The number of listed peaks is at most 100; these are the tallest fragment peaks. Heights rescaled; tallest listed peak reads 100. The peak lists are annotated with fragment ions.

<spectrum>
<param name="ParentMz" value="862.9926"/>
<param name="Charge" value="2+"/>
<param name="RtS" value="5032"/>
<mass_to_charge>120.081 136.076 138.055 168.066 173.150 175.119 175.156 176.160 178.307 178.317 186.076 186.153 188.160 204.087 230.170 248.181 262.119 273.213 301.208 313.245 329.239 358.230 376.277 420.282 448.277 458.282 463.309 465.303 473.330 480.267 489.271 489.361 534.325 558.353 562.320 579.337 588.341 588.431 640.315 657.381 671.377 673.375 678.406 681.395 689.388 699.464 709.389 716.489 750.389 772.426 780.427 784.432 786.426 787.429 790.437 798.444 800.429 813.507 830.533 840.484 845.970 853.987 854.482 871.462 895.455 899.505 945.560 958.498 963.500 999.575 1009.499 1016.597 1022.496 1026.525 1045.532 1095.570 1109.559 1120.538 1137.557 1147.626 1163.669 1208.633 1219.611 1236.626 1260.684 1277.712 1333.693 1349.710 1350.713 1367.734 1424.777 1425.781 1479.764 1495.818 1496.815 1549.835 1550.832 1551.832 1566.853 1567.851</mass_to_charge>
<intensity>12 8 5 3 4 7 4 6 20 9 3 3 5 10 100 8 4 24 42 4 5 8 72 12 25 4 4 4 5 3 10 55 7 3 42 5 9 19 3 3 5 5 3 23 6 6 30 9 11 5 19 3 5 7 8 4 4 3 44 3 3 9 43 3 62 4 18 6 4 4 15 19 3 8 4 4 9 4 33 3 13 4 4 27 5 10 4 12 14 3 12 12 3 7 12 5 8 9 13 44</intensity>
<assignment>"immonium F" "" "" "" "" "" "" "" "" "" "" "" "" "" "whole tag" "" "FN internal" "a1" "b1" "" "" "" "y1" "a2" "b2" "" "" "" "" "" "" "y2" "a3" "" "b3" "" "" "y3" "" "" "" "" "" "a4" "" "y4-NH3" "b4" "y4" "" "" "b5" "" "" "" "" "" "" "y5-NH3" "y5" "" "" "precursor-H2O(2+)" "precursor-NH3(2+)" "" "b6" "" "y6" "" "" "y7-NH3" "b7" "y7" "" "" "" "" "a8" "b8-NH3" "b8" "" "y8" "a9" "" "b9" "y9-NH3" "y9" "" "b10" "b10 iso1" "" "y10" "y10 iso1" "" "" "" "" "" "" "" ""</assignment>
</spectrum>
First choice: (tmt)-AFNFADNQVLK(tmt)
Confidence: 99%
PTMs: a TMT 6/10/11-plex tag on the N-terminus and a TMT 6/10/11-plex tag on K11
Theoretical neutral mass: 1723.9663 Da
Error: +2.5 ppm
Bonds covered: 10 of 10
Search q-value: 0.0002
Neutral mass: 1723.971 Da

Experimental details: organism=Arabidopsis thaliana. The sample: strain: Col-4; material: seedlings; genotype: wild type; medium: half-strength Murashige and Skoog, 1% sucrose, agar; fraction: 5. Proteins were cut into peptides with trypsin. Tandem mass spectra were obtained on Orbitrap Fusion Lumos by means of HCD fragmentation.